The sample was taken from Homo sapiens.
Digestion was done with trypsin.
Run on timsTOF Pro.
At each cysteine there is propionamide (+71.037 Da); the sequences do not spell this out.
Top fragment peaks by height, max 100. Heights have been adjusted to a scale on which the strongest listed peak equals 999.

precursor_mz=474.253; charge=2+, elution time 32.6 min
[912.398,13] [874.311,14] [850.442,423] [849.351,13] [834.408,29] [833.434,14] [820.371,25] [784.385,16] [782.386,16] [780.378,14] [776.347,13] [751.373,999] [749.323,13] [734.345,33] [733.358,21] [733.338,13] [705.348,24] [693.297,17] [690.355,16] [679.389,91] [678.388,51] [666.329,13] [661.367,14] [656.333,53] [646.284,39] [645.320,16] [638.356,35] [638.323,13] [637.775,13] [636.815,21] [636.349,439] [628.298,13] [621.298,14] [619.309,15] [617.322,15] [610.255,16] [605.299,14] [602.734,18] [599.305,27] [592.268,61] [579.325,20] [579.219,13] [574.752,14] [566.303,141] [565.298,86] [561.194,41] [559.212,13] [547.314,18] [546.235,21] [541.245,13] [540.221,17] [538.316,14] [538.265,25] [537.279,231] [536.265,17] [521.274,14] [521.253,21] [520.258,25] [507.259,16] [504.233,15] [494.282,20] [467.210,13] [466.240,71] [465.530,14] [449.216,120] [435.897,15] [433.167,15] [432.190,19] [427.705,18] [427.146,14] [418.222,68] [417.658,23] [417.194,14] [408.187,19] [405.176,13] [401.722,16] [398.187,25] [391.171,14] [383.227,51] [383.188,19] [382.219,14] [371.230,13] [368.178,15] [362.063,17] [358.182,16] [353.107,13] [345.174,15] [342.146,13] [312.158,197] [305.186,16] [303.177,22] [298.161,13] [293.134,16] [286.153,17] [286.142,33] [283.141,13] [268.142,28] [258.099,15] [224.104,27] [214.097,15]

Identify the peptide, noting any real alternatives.
PVDVAYQR
P(correct): 0.99

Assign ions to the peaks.
286.142 -> DVA internal, 286.153 -> y2-NH3, 303.177 -> y2, 312.158 -> b3, 449.216 -> y3-NH3, 466.240 -> y3, 520.258 -> y4-NH3, 537.279 -> y4, 636.349 -> y5, 645.320 -> b6, 733.358 -> y6-H2O, 734.345 -> y6-NH3, 751.373 -> y6, 850.442 -> y7

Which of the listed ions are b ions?
b3 and b6.

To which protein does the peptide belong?
Plectin (PLEC, Q15149), residues 3621 to 3628; the same sequence is also encoded elsewhere (other genes: 1).

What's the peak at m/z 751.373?
The peak at m/z 751.373 comes from y6, that is, the last 6 residues (DVAYQR), charge 1+.